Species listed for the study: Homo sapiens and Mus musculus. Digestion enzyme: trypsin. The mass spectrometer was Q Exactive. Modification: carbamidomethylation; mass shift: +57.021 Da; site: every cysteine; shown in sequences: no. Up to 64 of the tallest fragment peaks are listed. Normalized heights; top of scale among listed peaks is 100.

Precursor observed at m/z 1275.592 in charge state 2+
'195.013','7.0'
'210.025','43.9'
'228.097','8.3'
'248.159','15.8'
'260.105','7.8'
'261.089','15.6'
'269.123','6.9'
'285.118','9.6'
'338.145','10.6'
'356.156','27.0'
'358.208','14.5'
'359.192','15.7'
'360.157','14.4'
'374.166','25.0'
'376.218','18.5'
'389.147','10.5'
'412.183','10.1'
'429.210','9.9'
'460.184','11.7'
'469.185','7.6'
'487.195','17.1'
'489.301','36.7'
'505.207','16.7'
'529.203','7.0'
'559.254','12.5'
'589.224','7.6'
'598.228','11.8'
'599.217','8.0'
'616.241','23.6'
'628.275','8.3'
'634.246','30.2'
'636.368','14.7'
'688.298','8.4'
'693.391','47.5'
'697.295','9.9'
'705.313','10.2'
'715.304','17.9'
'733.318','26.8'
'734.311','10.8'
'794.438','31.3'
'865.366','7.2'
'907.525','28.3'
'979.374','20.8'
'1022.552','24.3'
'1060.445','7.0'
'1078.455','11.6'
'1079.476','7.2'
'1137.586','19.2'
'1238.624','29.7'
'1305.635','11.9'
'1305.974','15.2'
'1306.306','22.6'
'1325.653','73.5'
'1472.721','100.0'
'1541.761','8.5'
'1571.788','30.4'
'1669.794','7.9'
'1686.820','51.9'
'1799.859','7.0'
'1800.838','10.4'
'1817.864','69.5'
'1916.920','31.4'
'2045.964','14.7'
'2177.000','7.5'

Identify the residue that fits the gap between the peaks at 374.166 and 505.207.
Difference 131.041, in line with methionine (M) (residue mass 131.040).

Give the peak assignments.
{"228.097": "b3-H2O", "248.159": "y2", "260.105": "internal GAM", "261.089": "internal ME", "285.118": "b4-H2O", "356.156": "b5-H2O", "358.208": "y3-H2O", "359.192": "y3-NH3", "360.157": "internal MEV", "374.166": "b5", "376.218": "y3", "389.147": "internal GAME", "487.195": "b6-H2O", "489.301": "y4", "505.207": "b6", "616.241": "b7-H2O", "634.246": "b7", "636.368": "y5", "693.391": "y6", "715.304": "b8-H2O", "733.318": "b8", "794.438": "y7", "907.525": "y8", "979.374": "b10", "1022.552": "y9", "1060.445": "b11-H2O", "1078.455": "b11", "1137.586": "y10", "1238.624": "y11", "1325.653": "y12", "1472.721": "y13", "1571.788": "y14", "1669.794": "y15-NH3", "1686.820": "y15", "1799.859": "y16-H2O", "1800.838": "y16-NH3", "1817.864": "y16", "1916.920": "y17", "2045.964": "y18", "2177.000": "y19"}

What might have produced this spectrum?
SSAGAMEVMDVFSTDDLTGFLQTK
Probability: 0.99

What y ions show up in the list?
y2, y3, y4, y5, y6, y7, y8, y9, y10, y11, y12, y13, y14, y15, y16, y17, y18 and y19.

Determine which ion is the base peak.
The ion y13 gives the peak at m/z 1472.721; it corresponds to the last 13 residues (FSTDDLTGFLQTK), charge 1+.

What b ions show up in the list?
b5, b6, b7, b8, b10 and b11.

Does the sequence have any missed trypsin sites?
Count: 0.